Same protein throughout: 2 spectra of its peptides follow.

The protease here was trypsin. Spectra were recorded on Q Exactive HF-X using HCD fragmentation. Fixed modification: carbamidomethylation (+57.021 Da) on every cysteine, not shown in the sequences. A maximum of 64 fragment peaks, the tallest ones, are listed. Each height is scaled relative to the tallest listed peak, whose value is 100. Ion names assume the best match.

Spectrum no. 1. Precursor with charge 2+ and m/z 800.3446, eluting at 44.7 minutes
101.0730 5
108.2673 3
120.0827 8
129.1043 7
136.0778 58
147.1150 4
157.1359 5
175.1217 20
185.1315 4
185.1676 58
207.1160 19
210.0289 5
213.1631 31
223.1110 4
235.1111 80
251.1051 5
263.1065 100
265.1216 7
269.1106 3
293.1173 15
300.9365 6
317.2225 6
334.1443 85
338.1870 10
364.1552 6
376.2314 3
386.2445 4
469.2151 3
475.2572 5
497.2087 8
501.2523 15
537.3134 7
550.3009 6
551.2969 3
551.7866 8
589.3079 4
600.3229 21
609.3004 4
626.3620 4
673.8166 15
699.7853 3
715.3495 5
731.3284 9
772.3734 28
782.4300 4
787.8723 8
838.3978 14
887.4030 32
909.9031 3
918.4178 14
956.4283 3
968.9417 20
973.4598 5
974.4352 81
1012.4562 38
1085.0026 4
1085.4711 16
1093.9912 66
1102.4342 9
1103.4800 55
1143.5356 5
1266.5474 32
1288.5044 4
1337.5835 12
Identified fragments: 120.0827 = immonium F; 136.0778 = immonium Y; 175.1217 = y1; 235.1111 = a2; 263.1065 = b2; 265.1216 = int YE-CO; 293.1173 = int YE; 334.1443 = b3; 338.1870 = y2; 364.1552 = int AYE; 469.2151 = a4; 497.2087 = b4; 501.2523 = y3; 600.3229 = y4; 715.3495 = y5; 772.3734 = y6; 887.4030 = y7; 956.4283 = y8-H2O; 974.4352 = y8; 1085.4711 = y9-H2O; 1103.4800 = y9; 1266.5474 = y10; 1337.5835 = y11
Candidates:
1. DFAYESN(+0.98)GDVYYR - 99%

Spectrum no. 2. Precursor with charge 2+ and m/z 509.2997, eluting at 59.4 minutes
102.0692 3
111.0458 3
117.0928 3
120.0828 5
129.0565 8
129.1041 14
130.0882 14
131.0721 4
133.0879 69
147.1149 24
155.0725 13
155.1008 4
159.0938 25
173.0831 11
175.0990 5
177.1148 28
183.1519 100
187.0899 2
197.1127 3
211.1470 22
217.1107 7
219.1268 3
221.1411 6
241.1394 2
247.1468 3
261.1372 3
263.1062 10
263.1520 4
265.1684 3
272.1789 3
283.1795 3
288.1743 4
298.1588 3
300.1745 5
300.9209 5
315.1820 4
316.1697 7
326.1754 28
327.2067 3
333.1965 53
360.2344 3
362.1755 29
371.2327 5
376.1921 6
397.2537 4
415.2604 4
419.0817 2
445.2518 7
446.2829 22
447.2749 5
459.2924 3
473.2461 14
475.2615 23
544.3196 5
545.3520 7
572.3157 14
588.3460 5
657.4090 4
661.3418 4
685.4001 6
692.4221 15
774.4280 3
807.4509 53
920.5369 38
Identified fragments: 120.0828 = immonium F; 129.1041 = y1-H2O; 130.0882 = y1-NH3; 147.1149 = y1; 159.0938 = immonium W; 183.1519 = a2; 211.1470 = b2; 247.1468 = int FV; 263.1062 = int DF; 272.1789 = int LW-CO; 300.1745 = int LW; 316.1697 = y2-NH3; 326.1754 = b3; 333.1965 = y2; 360.2344 = int FVL; 362.1755 = int DFV; 376.1921 = int LDF; 445.2518 = a4; 446.2829 = y3; 473.2461 = b4; 475.2615 = int LDFV; 544.3196 = a5; 545.3520 = y4; 572.3157 = b5; 657.4090 = a6; 685.4001 = b6; 692.4221 = y5; 807.4509 = y6; 920.5369 = y7
Candidates:
1. PLDFVLWK - 99%

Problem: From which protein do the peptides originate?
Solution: Cysteine--tRNA ligase (cysS, A0A1D2LV38, Brochothrix thermosphacta).

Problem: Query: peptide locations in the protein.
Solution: DFAYESNGDVYYR (133-145), PLDFVLWK (178-185).

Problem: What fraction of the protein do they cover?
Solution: Coverage = 21/472 residues = 4%.